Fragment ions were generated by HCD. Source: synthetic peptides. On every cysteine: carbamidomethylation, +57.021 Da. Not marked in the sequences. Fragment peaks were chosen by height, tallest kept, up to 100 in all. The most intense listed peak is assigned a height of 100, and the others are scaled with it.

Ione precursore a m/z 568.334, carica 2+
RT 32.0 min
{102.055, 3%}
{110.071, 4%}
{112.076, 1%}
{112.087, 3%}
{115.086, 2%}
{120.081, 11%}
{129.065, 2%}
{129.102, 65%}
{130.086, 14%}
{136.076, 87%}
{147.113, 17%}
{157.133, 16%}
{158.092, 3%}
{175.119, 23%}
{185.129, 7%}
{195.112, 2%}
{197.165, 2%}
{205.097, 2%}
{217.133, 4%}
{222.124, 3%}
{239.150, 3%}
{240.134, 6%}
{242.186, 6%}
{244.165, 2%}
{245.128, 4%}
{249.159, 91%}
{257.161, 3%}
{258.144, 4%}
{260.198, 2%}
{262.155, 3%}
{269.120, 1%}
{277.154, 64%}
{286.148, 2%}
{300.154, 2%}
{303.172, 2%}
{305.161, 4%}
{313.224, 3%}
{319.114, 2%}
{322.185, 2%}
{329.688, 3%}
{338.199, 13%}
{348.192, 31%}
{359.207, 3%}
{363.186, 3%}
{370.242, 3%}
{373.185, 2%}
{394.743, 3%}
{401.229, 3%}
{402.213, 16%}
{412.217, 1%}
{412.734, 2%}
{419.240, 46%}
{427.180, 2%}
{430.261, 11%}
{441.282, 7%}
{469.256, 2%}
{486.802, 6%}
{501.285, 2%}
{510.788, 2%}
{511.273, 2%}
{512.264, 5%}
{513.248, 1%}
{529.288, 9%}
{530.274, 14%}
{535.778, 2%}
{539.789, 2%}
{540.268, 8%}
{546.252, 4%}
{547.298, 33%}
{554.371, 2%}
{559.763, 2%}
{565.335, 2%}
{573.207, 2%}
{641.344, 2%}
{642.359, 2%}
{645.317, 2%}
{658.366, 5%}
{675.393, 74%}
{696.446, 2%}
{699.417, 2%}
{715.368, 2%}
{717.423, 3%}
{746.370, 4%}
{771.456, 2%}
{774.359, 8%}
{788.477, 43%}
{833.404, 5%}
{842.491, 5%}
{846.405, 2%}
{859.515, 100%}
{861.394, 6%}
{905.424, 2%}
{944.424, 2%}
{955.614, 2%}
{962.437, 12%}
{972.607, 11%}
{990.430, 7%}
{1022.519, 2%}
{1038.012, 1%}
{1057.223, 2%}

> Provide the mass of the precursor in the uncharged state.
The value is 1134.653 Da, the product of (m/z − 1.00728) and 2.

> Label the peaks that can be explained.
175.119 y1+ +R, 322.185 y2+ +F, 419.240 y3+ +P, 547.298 y4+ +Q, 675.393 y5+ +K, 338.199 y5++, 788.477 y6+ +I, 394.743 y6++, 859.515 y7+ +A, 430.261 y7++, 972.607 y8+ +L, 486.802 y8++, 277.154 b2+ +YL, 348.192 b3+ +A, 717.423 b6+ +IKQ, 158.092 y1-NH3+, 305.161 y2-NH3+, 401.229 y3-H2O+, 402.213 y3-NH3+, 529.288 y4-H2O+, 530.274 y4-NH3+, 658.366 y5-NH3+, 329.688 y5-NH3++, 771.456 y6-NH3+, 842.491 y7-NH3+, 699.417 b6-H2O+, 249.159 a2+, 157.133 LA-CO internal, 185.129 LA internal, 217.133 PF-CO internal, 242.186 IK internal, 245.128 PF internal, 257.161 KQ internal, 313.224 AIK internal, 370.242 IKQ internal, 373.185 QPF internal, 441.282 AIKQ internal, 501.285 KQPF internal, 112.087 Imm-R-NH3, 120.081 Imm-F, 136.076 Imm-Y

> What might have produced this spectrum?
- YLAIKQPFR, 99%

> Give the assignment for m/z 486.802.
The signal at m/z 486.802 corresponds to y8++, namely the last 8 residues (LAIKQPFR), charge 2+.

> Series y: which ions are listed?
y1, y2, y3, y4, y5, y6, y7 and y8.

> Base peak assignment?
The ion observed at m/z 859.515 is y7+. It represents the last 7 residues (AIKQPFR), charge 1+.